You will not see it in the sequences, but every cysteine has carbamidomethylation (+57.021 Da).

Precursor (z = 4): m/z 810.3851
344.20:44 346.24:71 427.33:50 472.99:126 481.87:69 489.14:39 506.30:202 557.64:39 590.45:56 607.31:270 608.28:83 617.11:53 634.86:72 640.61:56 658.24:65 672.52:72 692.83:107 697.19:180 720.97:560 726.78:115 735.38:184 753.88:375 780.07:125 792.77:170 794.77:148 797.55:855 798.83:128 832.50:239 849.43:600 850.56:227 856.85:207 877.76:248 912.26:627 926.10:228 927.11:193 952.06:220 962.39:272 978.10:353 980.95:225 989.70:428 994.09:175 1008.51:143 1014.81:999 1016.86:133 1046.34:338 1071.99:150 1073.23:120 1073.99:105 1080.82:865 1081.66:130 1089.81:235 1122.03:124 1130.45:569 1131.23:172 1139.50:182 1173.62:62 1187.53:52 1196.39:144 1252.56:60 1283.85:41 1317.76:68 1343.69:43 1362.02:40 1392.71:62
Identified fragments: y3 346.24; y4 506.30; y5 607.31; y6 735.38; y7 849.43; y8 962.39; y8++ 481.87; y21++ 1187.53; b4 344.20; b18++ 989.70; b19++ 1046.34; b20++ 1089.81; b21++ 1139.50; b23++ 1252.56; y4-NH3 489.14; b5-H2O 427.33; b20-H2O++ 1080.82; y5 M+1 608.28; y7 M+1 850.56
Top hit: AGNTTFLCGVNDDRVDEILSVINQTCGNR
P(correct): 0.90
Could also be: nothing close
Formula: C132H216N42O49S2 | Calculated mass: 3237.5143 Da | Error: -0.9 ppm | Backbone bonds with an ion: 11 of 28 | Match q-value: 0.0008 | From protein: Uncharacterized protein (NWMN_0447, A0A0H3K740) | Location: 39-67 | Order taken from the database: A1-T4, T5-C8, G9-I18, G27-R29

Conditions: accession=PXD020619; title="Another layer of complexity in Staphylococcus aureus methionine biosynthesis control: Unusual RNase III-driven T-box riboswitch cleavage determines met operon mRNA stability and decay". Sample origin: Staphylococcus aureus subsp. aureus str. Newman. Recorded for this sample: strain: Newman; material: cells; medium: chemically defined medium without methionine; treatment: methionine addition after methionine deprivation; dose: 10 mM methionine. Digest: trypsin. Fragment m/z values are accurate only to about 0.5.